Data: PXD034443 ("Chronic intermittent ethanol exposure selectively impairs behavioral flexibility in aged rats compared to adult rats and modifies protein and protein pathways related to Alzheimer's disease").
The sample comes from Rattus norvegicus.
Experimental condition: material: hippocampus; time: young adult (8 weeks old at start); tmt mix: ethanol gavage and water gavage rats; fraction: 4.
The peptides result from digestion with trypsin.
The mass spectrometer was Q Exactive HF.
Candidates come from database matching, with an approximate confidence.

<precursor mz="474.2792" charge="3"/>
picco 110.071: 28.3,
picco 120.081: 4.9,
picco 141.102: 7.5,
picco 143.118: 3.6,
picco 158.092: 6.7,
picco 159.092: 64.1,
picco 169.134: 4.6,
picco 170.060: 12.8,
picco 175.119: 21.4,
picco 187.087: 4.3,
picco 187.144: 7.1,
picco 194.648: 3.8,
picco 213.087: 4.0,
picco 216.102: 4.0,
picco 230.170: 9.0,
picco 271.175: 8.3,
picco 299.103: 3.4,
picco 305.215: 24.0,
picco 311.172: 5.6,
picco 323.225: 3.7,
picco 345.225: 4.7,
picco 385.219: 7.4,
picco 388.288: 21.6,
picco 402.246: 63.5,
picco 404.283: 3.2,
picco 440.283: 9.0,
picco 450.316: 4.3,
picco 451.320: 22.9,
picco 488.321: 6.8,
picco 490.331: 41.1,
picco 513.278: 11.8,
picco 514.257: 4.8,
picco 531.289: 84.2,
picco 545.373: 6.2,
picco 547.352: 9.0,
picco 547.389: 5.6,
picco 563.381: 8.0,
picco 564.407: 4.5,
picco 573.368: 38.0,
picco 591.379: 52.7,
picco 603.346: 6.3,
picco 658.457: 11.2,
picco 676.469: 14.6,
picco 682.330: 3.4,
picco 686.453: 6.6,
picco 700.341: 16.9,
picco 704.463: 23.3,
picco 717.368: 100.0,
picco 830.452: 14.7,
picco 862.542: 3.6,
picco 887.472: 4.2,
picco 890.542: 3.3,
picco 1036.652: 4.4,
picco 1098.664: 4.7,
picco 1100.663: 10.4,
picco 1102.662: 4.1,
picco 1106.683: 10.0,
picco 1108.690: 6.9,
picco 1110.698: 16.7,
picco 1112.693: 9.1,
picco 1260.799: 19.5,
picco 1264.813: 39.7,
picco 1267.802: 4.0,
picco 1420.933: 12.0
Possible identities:
1. K[TMTpro]GTLWEGGIR (confidence 98%)
Formula: C58[13C]7H106N16[15N]2O17 | Theoretical neutral mass: 1419.8159 Da | Backbone bonds with an ion: 7 of 9 | Protein: Arylsulfatase B (Arsb, P50430) | Position in protein: 313-322 | Measured neutral mass: 1419.816 Da
Peak annotations:
ion	m/z
y(1)	175.119
y(3)	345.225
y(4)	402.246
y(5)	531.289
y(6)	717.368
y(7)	830.452
y(8)^3	311.172
b(2)	490.331
b(3)	591.379
b(4)	704.463
b(5)	890.542
y(1)-NH3	158.092
y(2)-NH3	271.175
y(4)-NH3	385.219
y(5)-H2O	513.278
y(5)-NH3	514.257
y(6)-NH3	700.341
b(3)-H2O	573.368
b(4)-H2O	686.453
a(3)	563.381
a(4)	676.469
a(5)	862.542
imm W	159.092
intact tag	305.215